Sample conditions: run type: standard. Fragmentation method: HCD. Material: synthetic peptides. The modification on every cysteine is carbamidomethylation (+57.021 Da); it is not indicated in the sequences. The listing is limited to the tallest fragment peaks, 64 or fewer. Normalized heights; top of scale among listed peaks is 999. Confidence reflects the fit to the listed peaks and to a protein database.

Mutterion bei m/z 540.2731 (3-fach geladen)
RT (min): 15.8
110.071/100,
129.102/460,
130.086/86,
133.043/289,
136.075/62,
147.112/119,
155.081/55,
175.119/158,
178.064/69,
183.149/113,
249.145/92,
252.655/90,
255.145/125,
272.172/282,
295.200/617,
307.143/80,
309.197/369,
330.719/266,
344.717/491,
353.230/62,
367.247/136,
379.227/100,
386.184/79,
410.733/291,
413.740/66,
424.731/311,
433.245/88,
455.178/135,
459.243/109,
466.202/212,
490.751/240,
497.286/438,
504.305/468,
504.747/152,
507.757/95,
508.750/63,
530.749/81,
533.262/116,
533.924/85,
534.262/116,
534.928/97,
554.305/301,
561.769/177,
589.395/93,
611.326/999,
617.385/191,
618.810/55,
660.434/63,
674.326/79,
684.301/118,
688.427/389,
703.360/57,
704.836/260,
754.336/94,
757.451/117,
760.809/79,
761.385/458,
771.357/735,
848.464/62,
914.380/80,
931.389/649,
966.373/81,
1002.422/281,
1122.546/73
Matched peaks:
y1 175.119
y2 272.172
y4 497.286
y4(2+) 249.145
y5 554.305
y6 611.326
y7 771.357
y7(2+) 386.184
y8 931.389
y8(2+) 466.202
y9 1002.422
y12(2+) 704.836
y13(2+) 761.385
b3 367.247
b4 504.305
b4(2+) 252.655
b5 617.385
b5(2+) 309.197
b6 688.427
b6(2+) 344.717
b7 848.464
b7(2+) 424.731
b8(2+) 504.747
b9(2+) 533.262
b10 1122.546
b10(2+) 561.769
b12(2+) 674.326
y2-NH3 255.145
y7-NH3 754.336
a2 183.149
a5 589.395
a6 660.434
parent-H2O(3+) 534.262
int GP 155.081
imm(H) 110.071
imm(C(cam)) 133.043
First choice: PLRHLACCGGPQPR
Reliability: confident
Alternative assignments: nothing close
Modified residues: only the fixed ones
Theoretical neutral mass: 1617.7980 Da
Precursor error: -0.3 ppm
Matched intensity: 70%
Bond coverage: 12 of 13
Observed mass: 1617.797 Da